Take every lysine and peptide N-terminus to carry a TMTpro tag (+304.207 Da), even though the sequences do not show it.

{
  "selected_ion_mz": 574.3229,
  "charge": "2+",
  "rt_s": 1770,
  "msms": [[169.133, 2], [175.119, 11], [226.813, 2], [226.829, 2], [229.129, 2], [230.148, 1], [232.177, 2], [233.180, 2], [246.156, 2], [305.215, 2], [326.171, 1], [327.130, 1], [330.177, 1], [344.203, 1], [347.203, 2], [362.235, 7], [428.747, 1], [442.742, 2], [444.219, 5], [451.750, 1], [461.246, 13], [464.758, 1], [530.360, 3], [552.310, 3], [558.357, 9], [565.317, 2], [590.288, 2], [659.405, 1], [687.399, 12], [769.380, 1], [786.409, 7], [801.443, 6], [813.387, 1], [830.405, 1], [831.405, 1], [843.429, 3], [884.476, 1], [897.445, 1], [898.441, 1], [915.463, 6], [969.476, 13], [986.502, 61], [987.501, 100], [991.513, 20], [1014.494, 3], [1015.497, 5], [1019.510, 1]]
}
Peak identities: 175.119 [y1 +R], 246.156 [y2 +A], 347.203 [y3 +T], 461.246 [y4 +N], 590.288 [y5 +E], 786.409 [y7 +PV], 362.235 [b1 +G], 558.357 [b3 +PV], 687.399 [b4 +E], 801.443 [b5 +N], 229.129 [y2-NH3], 330.177 [y3-NH3], 444.219 [y4-NH3], 769.380 [y7-NH3], 884.476 [b6-H2O], 530.360 [a3], 659.405 [a4], 565.317 [precursor-H2O(2+)], 326.171 [PVE internal], 305.215 [cleaved tag]
Call: GPVENTAR (prob. 0.99)
Monoisotopic mass: 1146.6318 Da
Mass error: -0.5 ppm
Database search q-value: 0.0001
Neutral mass: 1146.631 Da
Order taken from the database: P2-V3

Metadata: enzyme=trypsin. The mass spectrometer was Orbitrap Fusion Lumos.